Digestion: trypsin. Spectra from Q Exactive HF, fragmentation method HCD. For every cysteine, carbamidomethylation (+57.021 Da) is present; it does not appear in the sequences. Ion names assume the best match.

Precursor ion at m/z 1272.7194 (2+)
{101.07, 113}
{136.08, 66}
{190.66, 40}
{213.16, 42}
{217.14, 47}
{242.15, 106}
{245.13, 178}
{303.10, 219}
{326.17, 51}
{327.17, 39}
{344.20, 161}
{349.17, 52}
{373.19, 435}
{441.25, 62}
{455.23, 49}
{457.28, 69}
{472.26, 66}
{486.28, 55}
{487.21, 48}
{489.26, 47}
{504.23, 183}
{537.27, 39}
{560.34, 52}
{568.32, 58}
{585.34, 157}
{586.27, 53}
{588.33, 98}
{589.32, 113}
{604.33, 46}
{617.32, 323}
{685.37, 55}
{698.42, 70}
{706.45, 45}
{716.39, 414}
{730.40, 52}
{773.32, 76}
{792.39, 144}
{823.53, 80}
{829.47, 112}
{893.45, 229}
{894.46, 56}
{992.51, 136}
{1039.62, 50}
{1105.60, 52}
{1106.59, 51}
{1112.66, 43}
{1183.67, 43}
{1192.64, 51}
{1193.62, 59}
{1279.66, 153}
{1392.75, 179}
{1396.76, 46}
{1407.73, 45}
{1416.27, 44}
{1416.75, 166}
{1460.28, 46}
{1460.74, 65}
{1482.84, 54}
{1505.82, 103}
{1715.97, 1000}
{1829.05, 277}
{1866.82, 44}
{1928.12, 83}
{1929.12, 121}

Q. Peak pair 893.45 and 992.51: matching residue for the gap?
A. Gap of 99.06 observed, consistent with residue mass 99.07 for valine (V).

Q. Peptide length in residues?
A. Length: 24 residues.

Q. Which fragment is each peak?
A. 349.17 (y3); 604.33 (y6); 792.39 (y8); 893.45 (y9); 992.51 (y10); 1105.60 (y11); 1279.66 (y13); 1392.75 (y14); 1505.82 (y15); 1715.97 (y17); 1829.05 (y18); 1928.12 (y19); 245.13 (b2); 373.19 (b3); 504.23 (b4); 617.32 (b5); 716.39 (b6); 829.47 (b7); 487.21 (b4-NH3); 217.14 (a2); 589.32 (a5); 213.16 (internal-LV); 242.15 (internal-LQ); 344.20 (internal-MLV); 457.28 (internal-MLVL); 472.26 (internal-QMLV); 486.28 (internal-LQML); 101.07 (Imm-Q); 1929.12 (y19 iso1)

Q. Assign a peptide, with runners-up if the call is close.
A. MLQMLVLPLIISSLVTGMAALDSK, high

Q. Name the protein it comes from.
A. Excitatory amino acid transporter 1 (SLC1A3, P43003), residues 91 to 114.

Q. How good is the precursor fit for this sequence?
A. The calculated m/z comes out at 1272.7143, for an error of +4.0 ppm.